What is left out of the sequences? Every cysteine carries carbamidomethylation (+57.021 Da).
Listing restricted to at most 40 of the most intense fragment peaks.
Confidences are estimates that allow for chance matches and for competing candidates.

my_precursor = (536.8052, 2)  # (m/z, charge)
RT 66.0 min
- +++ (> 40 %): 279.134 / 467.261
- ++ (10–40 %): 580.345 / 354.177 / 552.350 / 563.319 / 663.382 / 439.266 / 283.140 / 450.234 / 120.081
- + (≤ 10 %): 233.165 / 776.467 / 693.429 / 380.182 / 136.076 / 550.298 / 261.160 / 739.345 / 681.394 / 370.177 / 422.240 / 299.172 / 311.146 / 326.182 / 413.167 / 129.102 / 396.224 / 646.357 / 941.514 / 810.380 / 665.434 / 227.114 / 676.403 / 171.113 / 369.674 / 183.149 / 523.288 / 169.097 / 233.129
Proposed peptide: IPANALITPY
P(correct): 0.99
Theoretical neutral mass: 1071.5964 Da
Error: -0.6 ppm
Explained intensity: 76%
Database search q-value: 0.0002
Termini: one end was not made by the enzyme
Stretches of unproven order: I1-N4, P9-Y10
Peak identities:
279.134,y2
380.182,y3
396.224,b4
467.261,b5
580.345,b6
693.429,b7
941.514,y9-H2O
450.234,b5-NH3
563.319,b6-NH3
676.403,b7-NH3
776.467,b8-H2O
183.149,a2
439.266,a5
552.350,a6
665.434,a7
169.097,internal-PA
283.140,internal-PAN
299.172,internal-NAL
354.177,internal-PANA
136.076,immonium Y

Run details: The digesting enzyme was trypsin. The instrument was Orbitrap Exploris 480.